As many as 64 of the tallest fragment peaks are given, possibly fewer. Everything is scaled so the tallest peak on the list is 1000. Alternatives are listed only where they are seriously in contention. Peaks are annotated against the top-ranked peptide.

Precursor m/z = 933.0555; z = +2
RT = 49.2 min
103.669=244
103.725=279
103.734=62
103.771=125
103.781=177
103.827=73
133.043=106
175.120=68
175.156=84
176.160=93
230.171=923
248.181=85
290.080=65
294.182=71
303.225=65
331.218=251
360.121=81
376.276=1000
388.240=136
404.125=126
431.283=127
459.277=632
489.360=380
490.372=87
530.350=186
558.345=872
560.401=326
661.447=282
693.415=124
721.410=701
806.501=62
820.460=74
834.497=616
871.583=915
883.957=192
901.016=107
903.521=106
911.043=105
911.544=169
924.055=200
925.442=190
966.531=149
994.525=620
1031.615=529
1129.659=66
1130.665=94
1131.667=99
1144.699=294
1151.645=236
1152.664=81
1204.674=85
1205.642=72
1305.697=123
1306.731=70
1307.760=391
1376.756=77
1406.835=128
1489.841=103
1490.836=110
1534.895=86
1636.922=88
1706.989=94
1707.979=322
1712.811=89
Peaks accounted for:
  133.043 C(cam) immonium
  230.171 whole tag
  303.225 a1
  331.218 b1
  376.276 y1
  388.240 b2
  431.283 a3
  459.277 b3
  489.360 y2
  530.350 a4
  558.345 b4
  560.401 y3
  661.447 y4
  693.415 a5
  721.410 b5
  806.501 a6
  834.497 b6
  871.583 y6
  924.055 precursor-H2O²⁺
  966.531 a7
  994.525 b7
  1031.615 y7
  1144.699 y8
  1204.674 b9
  1305.697 b10
  1307.760 y9
  1376.756 b11
  1406.835 y10
  1489.841 b12
  1490.836 b12 isotope
  1534.895 y12
Likeliest peptide: [+229.1629]-TGAVYLC[+57.0215]PLTALK[+229.1629]
Match probability: 99%
Alternative assignments: none found
Formula: C80[13C]8H147N17[15N]2O22S
Precursor mass error: +3.6 ppm
Taxon: Rattus norvegicus
Measured neutral mass: 1864.096 Da
Stretches of unproven order: P8-L9

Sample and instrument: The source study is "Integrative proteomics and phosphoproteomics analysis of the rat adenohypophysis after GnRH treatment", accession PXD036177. Sample origin: Rattus norvegicus. Experimental condition: material: adenohypophysis; multiplexed conditions: negative control and GnRH (gonadorelin) treated. Digestion of the proteins employed trypsin. The instrument in this experiment was Q Exactive HF; ions were fragmented by HCD.